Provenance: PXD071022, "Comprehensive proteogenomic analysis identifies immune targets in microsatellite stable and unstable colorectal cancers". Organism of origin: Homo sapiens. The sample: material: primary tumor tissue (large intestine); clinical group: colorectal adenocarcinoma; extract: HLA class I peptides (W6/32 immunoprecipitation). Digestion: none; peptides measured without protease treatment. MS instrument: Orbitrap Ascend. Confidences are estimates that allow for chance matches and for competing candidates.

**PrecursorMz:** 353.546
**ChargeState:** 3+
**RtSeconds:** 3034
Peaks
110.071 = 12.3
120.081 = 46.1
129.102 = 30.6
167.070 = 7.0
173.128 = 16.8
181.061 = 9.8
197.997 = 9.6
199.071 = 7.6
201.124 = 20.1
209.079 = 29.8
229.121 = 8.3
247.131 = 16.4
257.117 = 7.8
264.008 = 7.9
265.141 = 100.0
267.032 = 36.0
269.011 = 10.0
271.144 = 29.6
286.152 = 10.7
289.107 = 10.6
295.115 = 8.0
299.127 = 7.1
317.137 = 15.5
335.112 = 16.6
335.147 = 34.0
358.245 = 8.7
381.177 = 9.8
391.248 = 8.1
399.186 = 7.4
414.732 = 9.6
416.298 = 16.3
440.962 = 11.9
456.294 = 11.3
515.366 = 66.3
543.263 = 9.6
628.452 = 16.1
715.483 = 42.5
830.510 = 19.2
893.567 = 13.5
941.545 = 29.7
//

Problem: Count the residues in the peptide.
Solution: Residue count: 9.

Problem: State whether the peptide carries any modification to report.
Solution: Negative.

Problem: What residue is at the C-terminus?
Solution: L/I = leucine or isoleucine.

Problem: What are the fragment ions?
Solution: 416.298 (y3 +RKL); 515.366 (y4 +V); 628.452 (y5 +I); 715.483 (y6 +S); 358.245 (y6++); 830.510 (y7 +D); 229.121 (b2 +VE); 941.545 (y8-H2O); 201.124 (a2); 456.294 (internal-SIVR)

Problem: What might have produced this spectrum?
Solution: VEDSIVRKL
Probability correct: 0.99
Close rivals: none

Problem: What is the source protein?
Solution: Cullin-5 (CUL5, Q93034), residues 130 to 138.

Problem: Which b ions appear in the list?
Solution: b2.

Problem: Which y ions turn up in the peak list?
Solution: y3, y4, y5, y6 and y7.

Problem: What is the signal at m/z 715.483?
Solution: The peak at m/z 715.483 is the ion y6, which here means the last 6 residues (SIVRKL), charge 1+.